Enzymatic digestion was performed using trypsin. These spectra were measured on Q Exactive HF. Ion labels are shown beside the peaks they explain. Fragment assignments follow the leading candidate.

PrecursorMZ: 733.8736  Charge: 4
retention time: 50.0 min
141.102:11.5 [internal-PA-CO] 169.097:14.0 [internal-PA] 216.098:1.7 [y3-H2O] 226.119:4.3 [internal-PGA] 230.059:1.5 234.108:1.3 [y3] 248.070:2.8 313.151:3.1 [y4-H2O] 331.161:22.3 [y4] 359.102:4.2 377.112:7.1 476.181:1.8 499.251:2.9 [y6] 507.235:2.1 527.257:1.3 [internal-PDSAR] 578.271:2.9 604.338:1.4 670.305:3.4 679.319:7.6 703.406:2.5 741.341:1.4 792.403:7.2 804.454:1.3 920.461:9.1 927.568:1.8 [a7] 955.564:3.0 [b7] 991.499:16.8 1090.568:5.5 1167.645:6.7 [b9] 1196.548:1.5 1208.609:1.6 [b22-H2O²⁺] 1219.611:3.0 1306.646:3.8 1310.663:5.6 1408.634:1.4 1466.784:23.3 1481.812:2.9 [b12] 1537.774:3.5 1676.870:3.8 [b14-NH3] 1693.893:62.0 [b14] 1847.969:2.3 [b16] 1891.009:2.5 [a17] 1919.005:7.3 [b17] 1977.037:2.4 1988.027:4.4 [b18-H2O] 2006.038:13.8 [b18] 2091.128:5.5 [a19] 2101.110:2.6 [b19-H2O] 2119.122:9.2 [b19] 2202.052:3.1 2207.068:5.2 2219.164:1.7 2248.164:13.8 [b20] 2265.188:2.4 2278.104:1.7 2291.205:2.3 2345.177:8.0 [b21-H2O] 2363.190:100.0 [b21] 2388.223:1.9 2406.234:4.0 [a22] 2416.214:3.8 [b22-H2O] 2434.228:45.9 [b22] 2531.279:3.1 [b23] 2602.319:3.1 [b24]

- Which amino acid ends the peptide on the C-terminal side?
  That is serine (S).

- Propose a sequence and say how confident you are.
  - (tmtpro)-RPAAPSAPDSARPDPGASLEDAPAPAGS (0.99)